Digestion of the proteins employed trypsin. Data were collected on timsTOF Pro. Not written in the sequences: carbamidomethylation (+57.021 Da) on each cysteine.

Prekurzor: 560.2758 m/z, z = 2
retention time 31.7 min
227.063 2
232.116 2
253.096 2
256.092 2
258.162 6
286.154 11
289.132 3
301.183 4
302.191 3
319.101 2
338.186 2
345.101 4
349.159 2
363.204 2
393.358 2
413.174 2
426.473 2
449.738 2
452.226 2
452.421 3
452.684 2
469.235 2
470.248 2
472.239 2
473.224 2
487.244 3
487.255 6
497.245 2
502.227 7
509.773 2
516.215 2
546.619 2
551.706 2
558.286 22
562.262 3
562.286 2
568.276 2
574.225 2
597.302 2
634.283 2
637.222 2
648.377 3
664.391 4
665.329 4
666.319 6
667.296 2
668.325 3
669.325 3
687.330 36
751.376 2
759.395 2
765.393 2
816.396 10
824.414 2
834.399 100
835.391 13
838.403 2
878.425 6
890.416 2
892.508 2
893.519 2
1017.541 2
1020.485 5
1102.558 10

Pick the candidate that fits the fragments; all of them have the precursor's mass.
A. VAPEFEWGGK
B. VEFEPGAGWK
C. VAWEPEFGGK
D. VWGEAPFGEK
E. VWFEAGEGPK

E, namely VWFEAGEGPK.

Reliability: secure, 99%
Fragment matches: {"y(8)": 834.399, "y(7)": 687.330, "y(6)": 558.286, "b(2)": 286.154, "y(8)-H2O": 816.396, "y(9)-NH3(2+)": 502.227, "a(2)": 258.162, "y(5)": 487.255, "y(9)": 1020.485, "y(3)": 301.183, "y(7)-H2O": 669.325, "b(4)": 562.262, "y(5)-H2O": 469.235}